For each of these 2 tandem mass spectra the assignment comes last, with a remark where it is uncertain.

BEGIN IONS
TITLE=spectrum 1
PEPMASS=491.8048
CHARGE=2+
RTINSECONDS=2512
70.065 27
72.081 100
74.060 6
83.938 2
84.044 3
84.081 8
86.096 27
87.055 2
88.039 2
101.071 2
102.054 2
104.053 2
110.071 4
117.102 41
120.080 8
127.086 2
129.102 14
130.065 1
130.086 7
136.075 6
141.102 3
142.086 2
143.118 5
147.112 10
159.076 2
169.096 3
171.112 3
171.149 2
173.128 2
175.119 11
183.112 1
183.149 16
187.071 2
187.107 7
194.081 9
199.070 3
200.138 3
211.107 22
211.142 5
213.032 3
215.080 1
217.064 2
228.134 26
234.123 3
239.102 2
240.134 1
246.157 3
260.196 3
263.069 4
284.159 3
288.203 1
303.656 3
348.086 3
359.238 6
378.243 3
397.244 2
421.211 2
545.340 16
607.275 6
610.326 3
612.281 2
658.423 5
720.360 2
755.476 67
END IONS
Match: VQPIK[Carboxymethyl]LAR (0.75)
Matched peaks:
imm V	72.081
y6	755.476
imm P	70.065
imm L/I	86.096
b2	228.134
b2-NH3	211.107
internal-PI-CO	183.149
y4	545.340
y1	175.119
y3	359.238
internal-PI	211.142
y5	658.423
y2	246.157
a2	200.138
imm Q-NH3	84.044
y6++	378.243
imm Q	101.071
internal-PIK[Carboxymethyl]	397.244

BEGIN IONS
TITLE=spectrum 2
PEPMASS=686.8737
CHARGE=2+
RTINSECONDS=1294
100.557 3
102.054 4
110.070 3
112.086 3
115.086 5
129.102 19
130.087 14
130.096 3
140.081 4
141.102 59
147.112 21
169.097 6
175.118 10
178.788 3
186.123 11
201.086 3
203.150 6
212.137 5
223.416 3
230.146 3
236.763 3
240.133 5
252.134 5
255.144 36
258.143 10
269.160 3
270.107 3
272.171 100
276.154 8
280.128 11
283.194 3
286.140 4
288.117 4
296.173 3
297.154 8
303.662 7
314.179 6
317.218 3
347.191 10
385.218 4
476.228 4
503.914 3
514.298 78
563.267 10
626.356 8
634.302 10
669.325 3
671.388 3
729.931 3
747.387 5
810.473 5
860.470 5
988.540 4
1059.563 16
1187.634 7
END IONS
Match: K[Carbamidomethyl]QAQILASEAEK (0.75) / [Carbamidomethyl]-KQAQILASEAEK (0.15)
Same sequence; the site is what is uncertain.
Matched peaks, taking the likeliest candidate:
y1	147.112
y1-H2O	129.102
y10	1059.563
y1-NH3	130.087
y2-H2O	258.143
y6	634.302
y5	563.267
y3	347.191
y2	276.154
b5	626.356
b2-NH3	297.154
y11	1187.634
b2	314.179
y7	747.387
y8	860.470
b7	810.473
y9	988.540
imm E	102.054
b3	385.218
internal-ASE	288.117
y4	476.228
b2-H2O	296.173
internal-ASE-H2O	270.107

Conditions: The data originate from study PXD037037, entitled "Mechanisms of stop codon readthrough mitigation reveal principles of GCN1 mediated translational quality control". The study covers Caenorhabditis elegans and Homo sapiens. Peptides were generated by digestion with trypsin. Peptides were fragmented with HCD and the spectra were recorded on Q Exactive HF.